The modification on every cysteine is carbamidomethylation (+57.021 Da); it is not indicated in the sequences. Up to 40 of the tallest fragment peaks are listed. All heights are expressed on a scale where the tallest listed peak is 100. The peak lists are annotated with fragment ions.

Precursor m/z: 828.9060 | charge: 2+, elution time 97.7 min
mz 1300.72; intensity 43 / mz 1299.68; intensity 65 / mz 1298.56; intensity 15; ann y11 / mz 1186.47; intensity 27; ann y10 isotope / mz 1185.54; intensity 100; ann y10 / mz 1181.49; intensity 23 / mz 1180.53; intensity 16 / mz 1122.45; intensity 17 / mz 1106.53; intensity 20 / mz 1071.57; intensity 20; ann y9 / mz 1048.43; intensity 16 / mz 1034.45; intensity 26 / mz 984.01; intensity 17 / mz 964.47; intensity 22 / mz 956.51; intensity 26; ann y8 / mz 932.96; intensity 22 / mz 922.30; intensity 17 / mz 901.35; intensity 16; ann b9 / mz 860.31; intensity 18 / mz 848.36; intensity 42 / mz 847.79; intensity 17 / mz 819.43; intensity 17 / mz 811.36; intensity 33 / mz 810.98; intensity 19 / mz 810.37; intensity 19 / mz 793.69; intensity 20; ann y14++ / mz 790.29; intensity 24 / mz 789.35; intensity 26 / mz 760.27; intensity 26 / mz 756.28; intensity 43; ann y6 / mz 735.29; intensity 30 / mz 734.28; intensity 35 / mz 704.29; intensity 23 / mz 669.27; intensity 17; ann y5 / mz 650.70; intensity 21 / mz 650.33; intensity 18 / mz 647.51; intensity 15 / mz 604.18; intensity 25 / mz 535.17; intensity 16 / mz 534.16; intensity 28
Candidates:
#1 ADATINDSLSFLDFK (99%)
PTMs: none; Chemical formula: C74H113N17O26; Precursor mass error: -4.1 ppm; Matched intensity: 27%; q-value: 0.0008; Observed mass: 1655.797 Da; Order taken from the database: D2-T4, S8-L9, F11-K15

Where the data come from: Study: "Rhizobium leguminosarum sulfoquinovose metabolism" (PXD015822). Material from Rhizobium cf. leguminosarum was analysed. The sample: material: whole cell lysate; treatment: sulfoquinovose. Enzyme: trypsin. Instrument: LTQ Orbitrap Elite; fragmentation: CID. Fragment tolerance: 0.5 m/z.